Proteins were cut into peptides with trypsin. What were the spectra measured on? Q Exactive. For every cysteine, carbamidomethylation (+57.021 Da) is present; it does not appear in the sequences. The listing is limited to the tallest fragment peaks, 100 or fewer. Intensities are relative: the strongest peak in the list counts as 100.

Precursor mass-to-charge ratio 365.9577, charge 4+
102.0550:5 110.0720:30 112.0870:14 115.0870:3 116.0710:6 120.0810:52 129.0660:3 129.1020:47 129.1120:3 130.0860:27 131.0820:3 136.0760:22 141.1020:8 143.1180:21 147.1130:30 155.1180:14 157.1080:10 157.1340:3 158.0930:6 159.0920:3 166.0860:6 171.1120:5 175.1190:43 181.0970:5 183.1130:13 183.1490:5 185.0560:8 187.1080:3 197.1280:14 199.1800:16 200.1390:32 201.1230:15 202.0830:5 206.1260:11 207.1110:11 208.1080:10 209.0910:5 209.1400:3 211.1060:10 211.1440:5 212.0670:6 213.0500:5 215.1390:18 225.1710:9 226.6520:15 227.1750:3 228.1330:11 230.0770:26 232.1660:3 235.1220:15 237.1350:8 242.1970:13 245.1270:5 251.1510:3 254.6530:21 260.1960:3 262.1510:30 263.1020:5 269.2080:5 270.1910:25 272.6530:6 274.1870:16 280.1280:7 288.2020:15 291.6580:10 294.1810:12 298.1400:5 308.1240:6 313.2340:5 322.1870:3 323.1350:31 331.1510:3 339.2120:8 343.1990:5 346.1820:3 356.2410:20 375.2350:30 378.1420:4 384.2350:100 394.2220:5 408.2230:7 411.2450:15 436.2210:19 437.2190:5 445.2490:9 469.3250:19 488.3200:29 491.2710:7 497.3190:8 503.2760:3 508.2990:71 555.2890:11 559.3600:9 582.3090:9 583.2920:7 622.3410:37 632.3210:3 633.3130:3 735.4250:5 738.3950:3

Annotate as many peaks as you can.
y1 (175.12) | y2 (274.19) | y3 (411.25) | y3++ (206.13) | y4 (508.30) | y4++ (254.65) | y5 (622.34) | y6 (735.43) | b2 (270.19) | b3 (384.24) | b4 (497.32) | y1-H2O (157.11) | y1-NH3 (158.09) | y3-NH3 (394.22) | y4-NH3 (491.27) | a1 (129.11) | a2 (242.20) | a3 (356.24) | a4 (469.33) | immonium H (110.07) | immonium R-NH3 (112.09)

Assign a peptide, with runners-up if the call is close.
RLNIDNINPHVR
Chance of being right: 99%

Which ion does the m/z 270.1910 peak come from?
The annotation at m/z 270.1910 is b2, which stands for the first 2 residues (RL), charge 1+.